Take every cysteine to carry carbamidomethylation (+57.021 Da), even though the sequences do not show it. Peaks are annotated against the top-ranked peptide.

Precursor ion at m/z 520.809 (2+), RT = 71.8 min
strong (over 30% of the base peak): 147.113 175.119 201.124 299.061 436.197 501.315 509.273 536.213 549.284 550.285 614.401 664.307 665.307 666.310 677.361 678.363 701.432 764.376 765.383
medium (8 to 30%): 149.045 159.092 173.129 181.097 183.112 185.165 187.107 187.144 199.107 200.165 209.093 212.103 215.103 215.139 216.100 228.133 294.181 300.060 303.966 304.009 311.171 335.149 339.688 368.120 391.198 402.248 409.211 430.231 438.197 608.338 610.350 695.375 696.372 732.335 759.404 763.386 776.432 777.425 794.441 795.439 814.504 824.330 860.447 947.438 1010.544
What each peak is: y1 175.119 | a2 199.107 | b2-H2O 209.093 | y3 402.248 | b4-H2O 409.211 | y4 501.315 | y5 614.401 | y6 701.432 | y7 814.504
Possible sequences:
- EPLSLVNLR, probability 0.90
Mods: none
Formula: C46H81N13O14
Explained intensity: 15%
Bonds covered: 6 of 8
Protein: Serine/threonine-protein phosphatase PGAM5, mitochondrial (PGAM5, E1BIE7)
Location: 66-74
Species: Bos taurus
Order not shown by the fragments: E1-P2, N7-L8

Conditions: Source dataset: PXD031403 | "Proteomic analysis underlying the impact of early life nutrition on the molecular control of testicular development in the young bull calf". The material is from Bos taurus. Conditions of this sample: material: testes parenchyma. The protein sample was treated with trypsin for digestion. Instrument = Q Exactive; fragmentation = HCD.